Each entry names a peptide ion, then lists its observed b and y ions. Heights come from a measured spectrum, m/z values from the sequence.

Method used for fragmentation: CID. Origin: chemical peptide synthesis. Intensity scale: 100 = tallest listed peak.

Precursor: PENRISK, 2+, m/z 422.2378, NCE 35
> 147.113, 12 (y(1))
> 227.103, 48 (b(2))
> 234.145, 19 (y(2))
> 249.127, 4 (b(4)++)
> 305.669, 8 (b(5)++)
> 309.190, 15 (y(5)++)
> 341.146, 4 (b(3))
> 347.229, 7 (y(3))
> 349.185, 13 (b(6)++)
> 373.711, 9 (y(6)++)
> 497.247, 21 (b(4))
> 503.330, 7 (y(4))
> 610.331, 33 (b(5))
> 617.373, 100 (y(5))
> 697.363, 40 (b(6))
> 746.416, 34 (y(6))

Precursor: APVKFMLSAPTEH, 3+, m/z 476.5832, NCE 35
> 156.077, 8 (y(1))
> 169.097, 3 (b(2))
> 242.114, 52 (y(4)++)
> 268.166, 5 (b(3))
> 277.632, 11 (y(5)++)
> 285.119, 5 (y(2))
> 321.148, 12 (y(6)++)
> 337.688, 4 (b(6)++)
> 377.690, 10 (y(7)++)
> 386.167, 9 (y(3))
> 394.230, 43 (b(7)++)
> 396.261, 11 (b(4))
> 437.746, 21 (b(8)++)
> 443.210, 2 (y(8)++)
> 483.220, 100 (y(4))
> 521.791, 1 (b(10)++)
> 543.329, 2 (b(5))
> 554.257, 26 (y(5))
> 572.315, 4 (b(11)++)
> 580.792, 7 (y(10)++)
> 630.326, 43 (y(11)++)
> 636.836, 6 (b(12)++)
> 641.289, 69 (y(6))
> 674.369, 14 (b(6))
> 678.853, 9 (y(12)++)
> 754.373, 3 (y(7))
> 787.453, 21 (b(7))
> 874.486, 9 (b(8))
> 945.523, 11 (b(9))

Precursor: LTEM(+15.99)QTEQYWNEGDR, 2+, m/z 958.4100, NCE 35
> 290.146, 2 (y(2))
> 344.182, 1 (b(3))
> 347.167, 22 (y(3))
> 470.201, 9 (y(7)++)
> 476.210, 18 (y(4))
> 491.217, 4 (b(4))
> 590.253, 89 (y(5))
> 598.752, 2 (y(9)++)
> 619.276, 8 (b(5))
> 713.305, 3 (y(11)++)
> 720.323, 8 (b(6))
> 776.332, 100 (y(6))
> 786.823, 23 (y(12)++)
> 849.366, 18 (b(7))
> 851.344, 18 (y(13)++)
> 901.868, 4 (y(14)++)
> 939.396, 88 (y(7))
> 977.424, 13 (b(8))
> 1067.454, 61 (y(8))
> 1140.488, 36 (b(9))
> 1196.497, 39 (y(9))
> 1297.544, 31 (y(10))
> 1326.567, 25 (b(10))
> 1425.603, 15 (y(11))
> 1440.610, 10 (b(11))
> 1569.653, 13 (b(12))
> 1572.638, 3 (y(12))
> 1741.701, 5 (b(14))

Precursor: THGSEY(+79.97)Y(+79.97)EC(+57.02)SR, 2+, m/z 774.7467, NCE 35
> 239.114, 20 (b(2))
> 262.151, 2 (y(2))
> 296.135, 8 (b(3))
> 383.167, 2 (b(4))
> 422.182, 3 (y(3))
> 512.210, 5 (b(5))
> 551.224, 3 (y(4))
> 655.693, 2 (y(9)++)
> 724.223, 21 (y(10)++)
> 755.240, 3 (b(6))
> 794.254, 5 (y(5))
> 998.269, 1 (b(7))
> 1037.284, 17 (y(6))
> 1127.312, 3 (b(8))
> 1253.358, 18 (y(8))
> 1287.343, 2 (b(9))
> 1310.380, 100 (y(9))
> 1374.375, 1 (b(10))

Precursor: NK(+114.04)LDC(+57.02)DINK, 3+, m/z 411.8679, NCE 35
> 147.113, 4 (y(1))
> 179.098, 3 (b(2)++)
> 235.640, 6 (b(3)++)
> 245.137, 2 (y(4)++)
> 261.156, 10 (y(2))
> 293.153, 11 (b(4)++)
> 325.152, 13 (y(5)++)
> 357.188, 46 (b(2))
> 373.169, 12 (b(5)++)
> 374.240, 29 (y(3))
> 382.666, 31 (y(6)++)
> 430.682, 19 (b(6)++)
> 439.208, 100 (y(7)++)
> 470.272, 9 (b(3))
> 487.224, 5 (b(7)++)
> 489.267, 23 (y(4))
> 544.245, 9 (b(8)++)
> 560.277, 28 (y(8)++)
> 585.299, 6 (b(4))
> 649.297, 14 (y(5))
> 764.324, 9 (y(6))
> 860.357, 2 (b(6))
> 877.408, 2 (y(7))

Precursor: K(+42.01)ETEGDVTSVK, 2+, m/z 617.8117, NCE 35
> 246.181, 2 (y(2))
> 300.155, 25 (b(2))
> 333.213, 6 (y(3))
> 401.203, 11 (b(3))
> 434.261, 11 (y(4))
> 530.246, 7 (b(4))
> 533.329, 11 (y(5))
> 587.267, 1 (b(5))
> 648.356, 4 (y(6))
> 702.294, 5 (b(6))
> 705.378, 30 (y(7))
> 801.362, 3 (b(7))
> 834.420, 22 (y(8))
> 902.410, 2 (b(8))
> 935.468, 100 (y(9))
> 989.442, 1 (b(9))
> 1064.511, 7 (y(10))
> 1088.511, 3 (b(10))